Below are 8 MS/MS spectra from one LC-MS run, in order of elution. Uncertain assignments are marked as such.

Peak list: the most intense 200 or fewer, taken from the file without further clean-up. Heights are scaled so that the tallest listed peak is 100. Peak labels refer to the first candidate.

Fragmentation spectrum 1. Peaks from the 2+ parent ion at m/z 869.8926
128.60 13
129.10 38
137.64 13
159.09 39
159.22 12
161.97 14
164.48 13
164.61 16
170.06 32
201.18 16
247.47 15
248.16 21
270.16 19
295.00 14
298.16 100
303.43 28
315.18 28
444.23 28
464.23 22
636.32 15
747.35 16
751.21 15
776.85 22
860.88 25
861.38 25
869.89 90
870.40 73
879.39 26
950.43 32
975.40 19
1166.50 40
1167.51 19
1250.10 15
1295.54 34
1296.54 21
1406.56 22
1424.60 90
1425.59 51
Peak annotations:
| m/z | ion |
|---|---|
| 129.10 | y1-H2O |
| 159.09 | immonium W |
| 248.16 | y2 |
| 298.16 | b2-NH3 |
| 315.18 | b2 |
| 444.23 | b3 |
| 464.23 | y4 |
| 636.32 | y6 |
| 747.35 | y7-NH3 |
| 776.85 | y14++ |
| 860.88 | parent-H2O++ |
| 861.38 | parent-H2O++ 13C |
| 869.89 | parent++ |
| 879.39 | y8 |
| 950.43 | y9 |
| 975.40 | b8 |
| 1166.50 | y11 |
| 1167.51 | y11 13C |
| 1295.54 | y12 |
| 1296.54 | y12 13C |
| 1406.56 | y13-H2O |
| 1424.60 | y13 |
| 1425.59 | y13 13C |
Interpretation: WKEESEADQTASETK
Probability: 99%

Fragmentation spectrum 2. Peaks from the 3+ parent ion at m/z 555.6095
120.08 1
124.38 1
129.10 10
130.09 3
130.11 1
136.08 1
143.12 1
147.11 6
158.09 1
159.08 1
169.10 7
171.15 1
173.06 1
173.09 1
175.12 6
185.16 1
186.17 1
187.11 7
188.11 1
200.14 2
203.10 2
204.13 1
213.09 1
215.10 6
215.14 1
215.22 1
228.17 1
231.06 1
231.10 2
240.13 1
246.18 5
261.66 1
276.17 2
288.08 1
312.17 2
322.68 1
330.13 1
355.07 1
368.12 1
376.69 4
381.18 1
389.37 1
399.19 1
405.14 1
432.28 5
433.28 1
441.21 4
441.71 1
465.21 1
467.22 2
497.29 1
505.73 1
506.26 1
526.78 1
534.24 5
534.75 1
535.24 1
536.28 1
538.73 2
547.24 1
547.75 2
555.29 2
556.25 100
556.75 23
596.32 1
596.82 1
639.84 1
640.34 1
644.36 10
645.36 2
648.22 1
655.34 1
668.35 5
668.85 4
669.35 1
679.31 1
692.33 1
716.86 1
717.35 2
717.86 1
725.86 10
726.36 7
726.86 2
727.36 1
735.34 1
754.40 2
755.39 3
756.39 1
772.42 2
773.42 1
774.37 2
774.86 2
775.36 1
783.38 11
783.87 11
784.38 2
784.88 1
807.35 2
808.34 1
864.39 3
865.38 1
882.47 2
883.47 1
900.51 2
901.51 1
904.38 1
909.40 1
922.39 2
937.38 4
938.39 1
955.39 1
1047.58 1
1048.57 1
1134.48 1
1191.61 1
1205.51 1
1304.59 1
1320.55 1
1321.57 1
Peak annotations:
| m/z | ion |
|---|---|
| 120.08 | immonium F |
| 129.10 | y1-H2O |
| 130.09 | y1-NH3 |
| 130.11 | y1-H2O 13C |
| 147.11 | y1 |
| 173.06 | internal-DG |
| 187.11 | a2 |
| 188.11 | a2 13C |
| 213.09 | internal-PD |
| 215.10 | b2 |
| 228.17 | y2-H2O |
| 231.06 | internal-DD |
| 246.18 | y2 |
| 276.17 | internal-FK |
| 288.08 | internal-DDG |
| 322.68 | y6++ |
| 330.13 | b3 |
| 399.19 | internal-PDSV |
| 432.28 | y4 |
| 433.28 | y4 13C |
| 596.32 | y11++ |
| 596.82 | y11++ 13C |
| 639.84 | y12++ |
| 640.34 | y12++ 13C |
| 644.36 | y6 |
| 645.36 | y6 13C |
| 668.35 | y13++ |
| 668.85 | y13++ 13C |
| 669.35 | y13++ 13C2 |
| 716.86 | y14-H2O++ |
| 717.35 | y14-NH3++ |
| 717.86 | y14-NH3++ 13C |
| 725.86 | y14++ |
| 726.36 | y14++ 13C |
| 726.86 | y14++ 13C2 |
| 727.36 | y14++ 13C3 |
| 754.40 | y7-H2O |
| 755.39 | y7-NH3 |
| 756.39 | y7-NH3 13C |
| 772.42 | y7 |
| 773.42 | y7 13C |
| 774.37 | y15-H2O++ |
| 774.86 | y15-NH3++ |
| 775.36 | y15-NH3++ 13C |
| 783.38 | y15++ |
| 783.87 | y15++ 13C |
| 784.38 | y15++ 13C2 |
| 784.88 | y15++ 13C3 |
| 900.51 | y8 |
| 901.51 | y8 13C |
| 1047.58 | y9 |
| 1048.57 | y9 13C |
| 1320.55 | b13 |
| 1321.57 | b13 13C |
Interpretation: VDDGSGSFKQPDSVVK
Probability: 99%

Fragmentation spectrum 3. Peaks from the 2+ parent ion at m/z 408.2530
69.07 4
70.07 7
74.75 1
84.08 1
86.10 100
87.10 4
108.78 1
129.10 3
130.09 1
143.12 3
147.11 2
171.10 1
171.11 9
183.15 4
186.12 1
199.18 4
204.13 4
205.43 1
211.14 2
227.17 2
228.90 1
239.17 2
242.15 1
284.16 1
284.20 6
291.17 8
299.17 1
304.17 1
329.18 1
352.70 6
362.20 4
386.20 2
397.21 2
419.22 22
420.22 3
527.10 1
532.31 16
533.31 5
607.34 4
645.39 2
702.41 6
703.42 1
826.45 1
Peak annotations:
| m/z | ion |
|---|---|
| 84.08 | immonium K-NH3 |
| 86.10 | immonium L/I |
| 87.10 | immonium L/I 13C |
| 129.10 | y1-H2O |
| 130.09 | y1-NH3 |
| 143.12 | a2 |
| 147.11 | y1 |
| 171.11 | b2 |
| 186.12 | y2-H2O |
| 199.18 | internal-II-CO |
| 204.13 | y2 |
| 227.17 | internal-II |
| 242.15 | internal-IGA |
| 284.20 | b3 |
| 291.17 | y3 |
| 329.18 | internal-IGAS |
| 362.20 | y4 |
| 419.22 | y5 |
| 420.22 | y5 13C |
| 532.31 | y6 |
| 533.31 | y6 13C |
| 645.39 | y7 |
| 702.41 | y8 |
Interpretation: IGIIGASGK
Probability: 99%

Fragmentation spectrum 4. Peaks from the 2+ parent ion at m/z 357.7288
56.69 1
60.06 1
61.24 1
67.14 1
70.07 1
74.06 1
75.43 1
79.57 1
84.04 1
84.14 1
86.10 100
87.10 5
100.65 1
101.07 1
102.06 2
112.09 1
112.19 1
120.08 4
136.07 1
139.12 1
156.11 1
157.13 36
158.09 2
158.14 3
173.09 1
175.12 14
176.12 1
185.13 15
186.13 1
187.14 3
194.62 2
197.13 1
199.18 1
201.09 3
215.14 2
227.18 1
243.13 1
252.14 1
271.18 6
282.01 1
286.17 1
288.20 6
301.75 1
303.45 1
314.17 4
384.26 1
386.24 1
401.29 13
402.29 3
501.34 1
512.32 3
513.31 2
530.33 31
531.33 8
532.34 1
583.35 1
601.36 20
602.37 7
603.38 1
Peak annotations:
| m/z | ion |
|---|---|
| 70.07 | immonium P |
| 74.06 | immonium T |
| 86.10 | immonium L/I |
| 87.10 | immonium L/I 13C |
| 187.14 | a2 |
| 197.13 | b2-H2O |
| 215.14 | b2 |
| 386.24 | y4-NH3 |
| 583.35 | y6-H2O |
| 601.36 | y6 |
| 602.37 | y6 13C |
Interpretation: LTPAGKK
Probability: 80%

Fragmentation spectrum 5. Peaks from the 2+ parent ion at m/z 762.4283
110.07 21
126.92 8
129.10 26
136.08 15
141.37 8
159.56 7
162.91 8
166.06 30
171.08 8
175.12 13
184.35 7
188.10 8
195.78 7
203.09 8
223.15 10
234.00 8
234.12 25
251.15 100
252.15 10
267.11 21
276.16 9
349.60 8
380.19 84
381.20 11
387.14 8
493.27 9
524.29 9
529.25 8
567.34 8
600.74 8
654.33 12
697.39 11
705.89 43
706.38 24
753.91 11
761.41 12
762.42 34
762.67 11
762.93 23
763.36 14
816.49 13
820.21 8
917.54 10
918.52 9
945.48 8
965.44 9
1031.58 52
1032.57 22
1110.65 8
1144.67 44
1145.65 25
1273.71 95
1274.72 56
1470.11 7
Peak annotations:
| m/z | ion |
|---|---|
| 110.07 | immonium H |
| 175.12 | y1 |
| 223.15 | a2 |
| 251.15 | b2 |
| 252.15 | b2 13C |
| 267.11 | internal-HE |
| 276.16 | y2 |
| 380.19 | b3 |
| 381.20 | b3 13C |
| 493.27 | b4 |
| 705.89 | y12++ |
| 706.38 | y12++ 13C |
| 753.91 | parent-NH3++ |
| 816.49 | y7 |
| 917.54 | y8 |
| 1031.58 | y9 |
| 1144.67 | y10 |
| 1273.71 | y11 |
| 1274.72 | y11 13C |
Interpretation: IHEINTQLTVVTR
Probability: 99%

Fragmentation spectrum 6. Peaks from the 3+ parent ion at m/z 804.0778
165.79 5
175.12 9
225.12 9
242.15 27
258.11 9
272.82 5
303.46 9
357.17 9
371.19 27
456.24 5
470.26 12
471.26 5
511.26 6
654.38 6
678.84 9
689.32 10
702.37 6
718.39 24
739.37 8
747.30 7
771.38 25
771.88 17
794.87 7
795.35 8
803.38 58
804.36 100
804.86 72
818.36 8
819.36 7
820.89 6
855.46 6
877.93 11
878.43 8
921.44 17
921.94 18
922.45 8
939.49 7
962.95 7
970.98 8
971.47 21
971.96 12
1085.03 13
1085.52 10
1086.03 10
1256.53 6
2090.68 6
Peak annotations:
| m/z | ion |
|---|---|
| 175.12 | y1 |
| 225.12 | b2-NH3 |
| 242.15 | b2 |
| 258.11 | internal-QE |
| 371.19 | b3 |
| 456.24 | internal-QEVV |
| 470.26 | b4 |
| 471.26 | b4 13C |
| 678.84 | y13++ |
| 718.39 | y6 |
| 739.37 | y15-CH4SO++ |
| 771.38 | y15++ |
| 771.88 | y15++ 13C |
| 855.46 | y7 |
| 877.93 | y17++ |
| 878.43 | y17++ 13C |
| 921.44 | y18++ |
| 921.94 | y18++ 13C |
| 922.45 | y18++ 13C2 |
| 970.98 | y19++ |
| 1085.03 | y21++ |
Interpretation: IQEVVSNVGQGSGSVNHPM[Oxidation]LVSR
Probability: 90%

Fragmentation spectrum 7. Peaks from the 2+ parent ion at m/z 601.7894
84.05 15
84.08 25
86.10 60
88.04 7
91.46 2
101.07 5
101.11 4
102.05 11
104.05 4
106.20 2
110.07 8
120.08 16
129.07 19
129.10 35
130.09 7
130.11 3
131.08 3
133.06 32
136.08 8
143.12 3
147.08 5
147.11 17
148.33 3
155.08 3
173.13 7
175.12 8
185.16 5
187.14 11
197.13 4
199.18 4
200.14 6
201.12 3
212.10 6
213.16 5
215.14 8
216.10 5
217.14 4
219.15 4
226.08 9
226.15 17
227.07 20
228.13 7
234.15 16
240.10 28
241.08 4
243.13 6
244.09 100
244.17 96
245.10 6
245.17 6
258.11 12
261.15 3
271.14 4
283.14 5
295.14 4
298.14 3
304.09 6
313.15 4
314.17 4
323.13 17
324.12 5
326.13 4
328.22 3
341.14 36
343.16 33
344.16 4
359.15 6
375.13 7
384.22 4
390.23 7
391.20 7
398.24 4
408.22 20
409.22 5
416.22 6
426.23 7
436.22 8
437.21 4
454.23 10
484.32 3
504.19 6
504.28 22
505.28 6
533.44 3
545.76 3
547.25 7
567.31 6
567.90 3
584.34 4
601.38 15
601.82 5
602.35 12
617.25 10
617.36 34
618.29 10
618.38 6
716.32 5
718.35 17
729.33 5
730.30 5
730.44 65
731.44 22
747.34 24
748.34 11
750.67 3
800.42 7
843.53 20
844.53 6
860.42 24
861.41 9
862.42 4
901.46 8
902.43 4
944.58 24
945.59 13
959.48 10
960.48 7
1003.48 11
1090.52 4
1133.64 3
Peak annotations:
| m/z | ion |
|---|---|
| 84.05 | immonium E-H2O |
| 84.08 | immonium K-NH3 |
| 86.10 | immonium L/I |
| 88.04 | a1 |
| 101.07 | immonium Q |
| 101.11 | immonium K |
| 102.05 | immonium E |
| 104.05 | immonium M |
| 129.10 | y1-H2O |
| 130.09 | y1-NH3 |
| 130.11 | y1-H2O 13C |
| 147.11 | y1 |
| 216.10 | a2 |
| 226.08 | b2-H2O |
| 226.15 | y2-H2O |
| 227.07 | b2-NH3 |
| 244.09 | b2 |
| 244.17 | y2 |
| 245.10 | b2 13C |
| 245.17 | y2 13C |
| 304.09 | internal-MGD |
| 314.17 | internal-IEA |
| 326.13 | b3-NH3 |
| 343.16 | b3 |
| 375.13 | internal-AMGD |
| 416.22 | y4 |
| 547.25 | y5 |
| 618.29 | y6 |
| 729.33 | y7-H2O |
| 730.30 | y7-NH3 |
| 747.34 | y7 |
| 748.34 | y7 13C |
| 860.42 | y8 |
| 959.48 | y9 |
| 960.48 | y9 13C |
Interpretation: DQVIEAMGDPK
Probability: 99%
Probably mixed in: EQTIIINGVSK (2+, m/z 601.34): y2 234.15, b2 258.11, b3 359.15, y4 390.23, y5 504.28, y6 617.36, y7 730.44, y8 843.53, y9 944.58

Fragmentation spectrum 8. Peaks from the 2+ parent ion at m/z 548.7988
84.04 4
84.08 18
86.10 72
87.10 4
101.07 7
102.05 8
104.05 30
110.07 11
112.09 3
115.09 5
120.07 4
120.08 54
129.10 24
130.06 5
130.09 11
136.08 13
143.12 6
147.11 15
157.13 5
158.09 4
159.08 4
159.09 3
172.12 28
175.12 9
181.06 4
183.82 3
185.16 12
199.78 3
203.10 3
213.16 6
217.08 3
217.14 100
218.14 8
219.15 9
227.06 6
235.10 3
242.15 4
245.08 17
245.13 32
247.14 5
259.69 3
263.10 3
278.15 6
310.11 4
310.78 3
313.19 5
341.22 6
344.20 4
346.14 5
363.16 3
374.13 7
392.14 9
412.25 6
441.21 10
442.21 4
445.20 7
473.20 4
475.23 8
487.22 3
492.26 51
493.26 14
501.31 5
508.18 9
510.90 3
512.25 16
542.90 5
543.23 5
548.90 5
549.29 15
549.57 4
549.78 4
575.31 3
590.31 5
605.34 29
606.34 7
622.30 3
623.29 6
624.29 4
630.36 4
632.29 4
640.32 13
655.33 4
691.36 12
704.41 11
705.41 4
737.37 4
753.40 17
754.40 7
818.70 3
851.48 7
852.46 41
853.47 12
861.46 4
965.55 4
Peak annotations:
| m/z | ion |
|---|---|
| 84.04 | immonium Q-NH3 |
| 84.08 | immonium K-NH3 |
| 86.10 | immonium L/I |
| 87.10 | immonium L/I 13C |
| 101.07 | immonium Q |
| 104.05 | immonium M |
| 129.10 | y1-H2O |
| 130.09 | y1-NH3 |
| 136.08 | immonium Y |
| 147.11 | y1 |
| 185.16 | internal-IV-CO |
| 213.16 | internal-IV |
| 217.14 | a2 |
| 218.14 | a2 13C |
| 242.15 | internal-LQ |
| 245.13 | b2 |
| 278.15 | y2 |
| 313.19 | internal-LQA |
| 341.22 | internal-VLQ |
| 344.20 | b3 |
| 363.16 | internal-QAY |
| 412.25 | internal-VLQA |
| 441.21 | y3 |
| 512.25 | y4 |
| 623.29 | y5-NH3 |
| 640.32 | y5 |
| 753.40 | y6 |
| 754.40 | y6 13C |
| 852.46 | y7 |
| 853.47 | y7 13C |
| 965.55 | y8 |
Interpretation: MIVLQAYMK
Probability: 99%
Probably mixed in: EDFVLPGYR (2+, m/z 548.28): y1 175.12, b2 245.08, b3 392.14, y4 492.26, y5 605.34, y6 704.41, y7 851.48

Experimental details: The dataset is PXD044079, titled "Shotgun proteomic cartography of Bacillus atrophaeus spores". The sample was obtained from Bacillus atrophaeus ATCC 9372. The sample: strain: ATCC 9372; material: spores; extract: SDS-PAGE single band, trypsin digest. Protease for the digest: trypsin. The instrument used was Q Exactive HF.